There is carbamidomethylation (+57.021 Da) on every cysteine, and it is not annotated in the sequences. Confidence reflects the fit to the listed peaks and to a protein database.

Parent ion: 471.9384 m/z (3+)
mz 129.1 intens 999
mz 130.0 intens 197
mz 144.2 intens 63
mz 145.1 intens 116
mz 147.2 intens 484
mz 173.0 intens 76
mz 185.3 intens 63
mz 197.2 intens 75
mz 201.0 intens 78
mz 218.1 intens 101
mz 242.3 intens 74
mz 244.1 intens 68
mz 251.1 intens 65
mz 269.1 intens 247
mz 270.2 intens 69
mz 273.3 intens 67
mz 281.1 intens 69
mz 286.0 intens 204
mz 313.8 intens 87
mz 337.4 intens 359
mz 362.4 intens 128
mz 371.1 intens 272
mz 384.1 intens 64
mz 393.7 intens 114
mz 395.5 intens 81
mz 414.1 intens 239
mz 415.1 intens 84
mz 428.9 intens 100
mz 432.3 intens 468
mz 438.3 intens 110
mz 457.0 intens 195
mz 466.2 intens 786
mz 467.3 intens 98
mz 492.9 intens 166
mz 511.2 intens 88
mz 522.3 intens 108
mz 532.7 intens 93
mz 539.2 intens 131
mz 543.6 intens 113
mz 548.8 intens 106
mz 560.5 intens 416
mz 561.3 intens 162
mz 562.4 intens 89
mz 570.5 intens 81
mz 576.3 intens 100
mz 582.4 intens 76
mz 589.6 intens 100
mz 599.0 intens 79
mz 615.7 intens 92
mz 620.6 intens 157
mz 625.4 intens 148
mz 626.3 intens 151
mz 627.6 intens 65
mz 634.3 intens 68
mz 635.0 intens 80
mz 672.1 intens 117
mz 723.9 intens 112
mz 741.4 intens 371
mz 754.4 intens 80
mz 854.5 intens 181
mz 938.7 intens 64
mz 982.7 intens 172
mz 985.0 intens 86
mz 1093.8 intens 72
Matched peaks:
m/z 147.2: y1 +K
m/z 218.1: y2 +A
m/z 432.3: y4 +LT
m/z 560.5: y5 +K
m/z 281.1: y5^2
m/z 337.4: y6^2 +I
m/z 511.2: b4
m/z 626.3: b5 +D
m/z 313.8: b5^2
m/z 741.4: b6 +D
m/z 854.5: b7 +I
m/z 982.7: b8 +K
m/z 548.8: b9^2 +L
m/z 599.0: b10^2 +T
m/z 129.1: y1-H2O
m/z 269.1: b2-NH3
m/z 362.4: b6-H2O^2
m/z 371.1: b6^2 or y10-H2O^3
m/z 466.2: p-H2O^3
Likeliest peptide: ERPKDDIKLTAK
Conf.: 99%
Modified residues: none | Calculated monoisotopic mass: 1412.7987 Da | Precursor error: -3.8 ppm | Share of listed intensity explained: 54% | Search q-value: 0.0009

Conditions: Taxonomy: Homo sapiens. Conditions of this sample: strain: Huh7; material: cell lysate; treatment: immunoprecipitation with anti-PC4 antibody; extract: anti-PC4 immunoprecipitate. The digest was prepared with trypsin. MS instrument: Orbitrap Fusion | fragmentation: HCD. Low-resolution MS/MS; allow 0.5 m/z on fragment masses.